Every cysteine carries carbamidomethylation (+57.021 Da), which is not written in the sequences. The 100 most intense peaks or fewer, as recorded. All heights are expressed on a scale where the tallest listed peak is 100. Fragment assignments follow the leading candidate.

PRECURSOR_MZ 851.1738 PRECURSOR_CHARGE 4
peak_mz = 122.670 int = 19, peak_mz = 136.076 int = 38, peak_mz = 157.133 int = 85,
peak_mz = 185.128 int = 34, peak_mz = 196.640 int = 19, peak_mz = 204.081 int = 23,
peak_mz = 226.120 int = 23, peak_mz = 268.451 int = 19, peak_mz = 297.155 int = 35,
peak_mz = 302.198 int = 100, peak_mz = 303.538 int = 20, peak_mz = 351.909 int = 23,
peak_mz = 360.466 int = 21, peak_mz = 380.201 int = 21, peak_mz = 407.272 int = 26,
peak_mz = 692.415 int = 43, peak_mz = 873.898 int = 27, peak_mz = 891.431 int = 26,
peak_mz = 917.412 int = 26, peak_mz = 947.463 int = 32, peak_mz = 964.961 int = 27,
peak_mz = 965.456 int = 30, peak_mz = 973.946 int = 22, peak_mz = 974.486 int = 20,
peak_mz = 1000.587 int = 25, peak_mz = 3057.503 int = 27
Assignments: 947.463 = y9; 185.128 = b2; 873.898 = b16 2+; 917.412 = b17 2+; 973.946 = b18 2+; 964.961 = b18-H2O 2+; 157.133 = a2; 297.155 = internal PQA; 965.456 = b18-H2O 2+ isotope
Putative peptide: AIVDAGFEHPSEVQHESIPQAVLGGDIVCQAK
Probability: 0.60
Neutral mass: 3400.666 Da

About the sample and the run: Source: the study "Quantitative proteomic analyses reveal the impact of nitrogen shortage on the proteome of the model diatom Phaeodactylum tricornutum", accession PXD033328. Sample species: Phaeodactylum tricornutum. 20 µg protein stacked in NuPAGE gel, in-gel trypsin digestion, tip-based strong cation exchange into 4 fractions, C18 desalting; nanoLC (Reprosil C18, 140 min gradient) on Q Exactive HF, data-dependent MS/MS. Recorded for this sample: strain: Pt1 CCMP2561; material: cells; time: 7 days. Enzyme used for proteolysis: trypsin. Data were collected with HCD fragmentation on Q Exactive HF.